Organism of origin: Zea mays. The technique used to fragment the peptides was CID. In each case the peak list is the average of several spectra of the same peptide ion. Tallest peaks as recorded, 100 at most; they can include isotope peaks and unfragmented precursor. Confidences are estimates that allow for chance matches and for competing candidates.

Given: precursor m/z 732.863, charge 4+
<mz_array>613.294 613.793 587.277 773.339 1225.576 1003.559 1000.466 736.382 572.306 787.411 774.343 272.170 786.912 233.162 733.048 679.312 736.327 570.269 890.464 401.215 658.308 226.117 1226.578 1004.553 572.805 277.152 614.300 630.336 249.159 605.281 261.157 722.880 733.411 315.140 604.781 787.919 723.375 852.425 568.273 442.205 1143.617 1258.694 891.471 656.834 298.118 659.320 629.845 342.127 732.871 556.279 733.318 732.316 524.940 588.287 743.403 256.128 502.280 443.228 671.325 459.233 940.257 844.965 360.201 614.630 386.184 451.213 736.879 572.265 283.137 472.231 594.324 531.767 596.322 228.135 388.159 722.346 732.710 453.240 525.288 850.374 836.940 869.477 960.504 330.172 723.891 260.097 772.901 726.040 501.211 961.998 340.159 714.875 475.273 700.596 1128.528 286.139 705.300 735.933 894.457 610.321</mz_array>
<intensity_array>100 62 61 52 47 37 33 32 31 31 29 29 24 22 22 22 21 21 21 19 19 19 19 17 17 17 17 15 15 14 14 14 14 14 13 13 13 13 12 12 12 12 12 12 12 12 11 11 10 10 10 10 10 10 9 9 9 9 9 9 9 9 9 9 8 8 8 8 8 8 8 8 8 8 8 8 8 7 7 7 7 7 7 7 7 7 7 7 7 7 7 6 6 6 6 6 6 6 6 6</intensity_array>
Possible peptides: {"IFSASRIDIPSAWQMPQGGIDAGEEPR": 0.99}
Theoretical neutral mass: 2927.4236 Da | Bonds covered: 16 of 26
Identified fragments:
- 226.117: internal PQ
- 228.135: internal GGI
- 233.162: a2
- 256.128: internal PSA
- 261.157: b2
- 272.170: y2
- 283.137: internal PQG
- 286.139: internal GID
- 315.140: internal WQ
- 330.172: b3-H2O
- 340.159: internal PQGG
- 386.184: internal AWQ
- 401.215: y3
- 442.205: internal PSAW
- 453.240: internal PQGGI
- 472.231: y9(2+)
- 502.280: b9(2+)
- 568.273: internal PQGGID
- 570.269: internal PSAWQ
- 587.277: y5
- 588.287: y5 M+1
- 594.324: b11(2+)
- 604.781: y12-NH3(2+)
- 605.281: y12-NH3(2+) M+1
- 613.294: y12(2+)
- 613.793: y12(2+) M+1
- 614.300: y12(2+) M+2
- 629.845: b12(2+)
- 630.336: b12(2+) M+1
- 658.308: y6
- 659.320: y6 M+1
- 722.880: b13(2+)
- 723.375: b13(2+) M+1
- 732.871: p(4+)
- 773.339: y7
- 774.343: y7 M+1
- 786.912: b14(2+)
- 787.411: b14(2+) M+1
- 787.919: b14(2+) M+2
- 852.425: b15(2+)
- 890.464: b8
- 891.471: b8 M+1
- 1000.466: y10
- 1003.559: b9
- 1004.553: b9 M+1
- 1128.528: y11
- 1225.576: y12
- 1226.578: y12 M+1
- 1258.694: b12